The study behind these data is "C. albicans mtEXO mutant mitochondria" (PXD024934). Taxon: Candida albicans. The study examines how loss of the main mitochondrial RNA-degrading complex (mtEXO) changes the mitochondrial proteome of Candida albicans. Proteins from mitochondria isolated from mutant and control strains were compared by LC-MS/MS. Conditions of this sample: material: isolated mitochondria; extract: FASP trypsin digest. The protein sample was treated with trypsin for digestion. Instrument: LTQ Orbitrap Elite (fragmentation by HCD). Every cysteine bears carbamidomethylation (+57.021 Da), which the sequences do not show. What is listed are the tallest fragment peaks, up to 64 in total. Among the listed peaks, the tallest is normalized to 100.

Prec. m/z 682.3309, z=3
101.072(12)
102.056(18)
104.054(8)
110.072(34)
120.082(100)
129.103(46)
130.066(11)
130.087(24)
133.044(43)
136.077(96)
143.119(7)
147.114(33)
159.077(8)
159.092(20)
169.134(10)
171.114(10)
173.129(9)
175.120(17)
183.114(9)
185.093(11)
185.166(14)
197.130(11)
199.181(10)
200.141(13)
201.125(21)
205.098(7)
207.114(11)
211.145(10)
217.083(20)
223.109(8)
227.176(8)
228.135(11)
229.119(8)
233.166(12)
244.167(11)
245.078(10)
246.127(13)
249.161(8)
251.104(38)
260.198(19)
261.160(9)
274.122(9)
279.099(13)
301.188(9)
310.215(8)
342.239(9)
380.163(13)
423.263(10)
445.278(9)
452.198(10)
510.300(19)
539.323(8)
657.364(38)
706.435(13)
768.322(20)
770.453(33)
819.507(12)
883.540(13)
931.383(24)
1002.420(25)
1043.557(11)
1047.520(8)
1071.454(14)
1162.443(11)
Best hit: DEGIHTDYACLLFSYLK
Match probability: 99%
Chemical formula: C93H137N21O29S
Calculated mass: 2043.9612 Da
Explained intensity: 69%
Backbone bonds with an ion: 11 of 16
Precursor neutral mass: 2043.971 Da
Fragment assignments:
| m/z | ion |
|---|---|
| 102.056 | immonium E |
| 110.072 | immonium H |
| 120.082 | immonium F |
| 129.103 | y1-H2O |
| 130.087 | y1-NH3 |
| 133.044 | immonium C(cam) |
| 136.077 | immonium Y |
| 143.119 | GI-CO internal |
| 147.114 | y1 |
| 171.114 | GI internal |
| 199.181 | LL-CO internal |
| 217.083 | a2 |
| 223.109 | SY-CO internal |
| 227.176 | LL internal |
| 233.166 | LF-CO internal |
| 245.078 | b2 |
| 246.127 | CL-CO internal |
| 251.104 | SY internal |
| 260.198 | y2 |
| 261.160 | LF internal |
| 274.122 | CL internal |
| 279.099 | DY internal |
| 423.263 | y3 |
| 510.300 | y4 |
| 657.364 | y5 |
| 768.322 | b7 |
| 770.453 | y6 |
| 883.540 | y7 |
| 931.383 | b8 |
| 1002.420 | b9 |
| 1043.557 | y8 |
| 1162.443 | b10 |